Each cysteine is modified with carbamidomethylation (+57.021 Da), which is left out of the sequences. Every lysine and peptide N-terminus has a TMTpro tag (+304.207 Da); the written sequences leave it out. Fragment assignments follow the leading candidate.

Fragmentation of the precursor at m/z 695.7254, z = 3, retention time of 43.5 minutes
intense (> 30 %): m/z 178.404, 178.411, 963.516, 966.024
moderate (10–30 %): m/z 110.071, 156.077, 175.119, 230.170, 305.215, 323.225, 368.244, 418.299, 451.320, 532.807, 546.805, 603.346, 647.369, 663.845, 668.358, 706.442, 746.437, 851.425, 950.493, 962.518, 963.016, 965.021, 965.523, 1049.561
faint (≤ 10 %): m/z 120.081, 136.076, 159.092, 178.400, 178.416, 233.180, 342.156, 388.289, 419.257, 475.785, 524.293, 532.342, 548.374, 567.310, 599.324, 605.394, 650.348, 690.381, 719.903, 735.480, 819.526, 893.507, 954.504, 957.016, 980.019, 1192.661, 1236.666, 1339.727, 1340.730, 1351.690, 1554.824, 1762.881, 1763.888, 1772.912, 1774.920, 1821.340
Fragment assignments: y1 +R (175.119) | y3 +QK (735.480) | y3^2 (368.244) | y7 (1192.661) | y8 +F (1339.727) | y9^2 +V (719.903) | b1 +N (419.257) | b2 +I (532.342) | b3 +D (647.369) | b4 +V (746.437) | b5 +F (893.507) | y5-NH3 (962.518) | Imm-F (120.081) | cleaved tag (305.215) | y8 M+1 (1340.730)
ID: NIDVFNVEDQKR
Estimated confidence: 90%
Elemental formula: C79[13C]14H151N21[15N]4O28
Share of listed intensity explained: 16%
Bond coverage: 7 of 11
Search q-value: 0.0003
Protein: Golgi membrane protein 1 (GOLM1, Q8NBJ4)
Residues: 374-385
Residues whose order the peaks leave open: N6-D9, Q10-K11

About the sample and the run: The sample analysed here came from Homo sapiens. Sample details: strain: HCT116; material: cell lysate; extract: soluble fraction after 48-58 °C heat gradient; multiplexed treatments: water control, O-acetyl-ADP-ribose, ADP-ribose, nicotinamide, NAD, AMP (1 mM each). Proteolysis: trypsin. Fragmentation: HCD; instrument: Orbitrap Fusion Lumos.